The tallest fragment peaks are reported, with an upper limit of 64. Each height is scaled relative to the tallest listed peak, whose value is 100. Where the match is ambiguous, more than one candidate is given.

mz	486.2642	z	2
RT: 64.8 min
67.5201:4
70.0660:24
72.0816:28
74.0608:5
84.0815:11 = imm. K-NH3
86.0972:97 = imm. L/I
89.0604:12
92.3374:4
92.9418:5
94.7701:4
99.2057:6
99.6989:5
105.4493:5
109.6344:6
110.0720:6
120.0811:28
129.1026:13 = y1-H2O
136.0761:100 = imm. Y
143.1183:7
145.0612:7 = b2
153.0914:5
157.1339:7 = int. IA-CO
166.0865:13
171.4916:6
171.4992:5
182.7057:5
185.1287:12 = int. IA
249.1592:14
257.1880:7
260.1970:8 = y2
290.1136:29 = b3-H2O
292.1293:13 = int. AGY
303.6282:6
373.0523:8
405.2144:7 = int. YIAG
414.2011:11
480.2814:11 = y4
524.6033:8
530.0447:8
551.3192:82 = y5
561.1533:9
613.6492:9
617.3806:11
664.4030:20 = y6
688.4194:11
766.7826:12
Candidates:
1) GSYIAGYLK (prob. 0.99)
Mods: none | Theoretical neutral mass: 970.5124 Da | Mass error: +1.5 ppm | Bond coverage: 5 of 8 | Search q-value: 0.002 | Protein's organism: Homo sapiens | Order not fixed by the main ion series: G1-S2, G6-Y7, L8-K9

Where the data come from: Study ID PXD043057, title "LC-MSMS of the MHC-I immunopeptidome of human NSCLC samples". Source organism: Homo sapiens. Experimental condition: material: lung tumor tissue; clinical group: non-small cell lung carcinoma; extract: MHC class I immunoprecipitation (W6/32), eluted peptides. Digestion protocol: none (no protease). Mass spectrometer: orbitrap.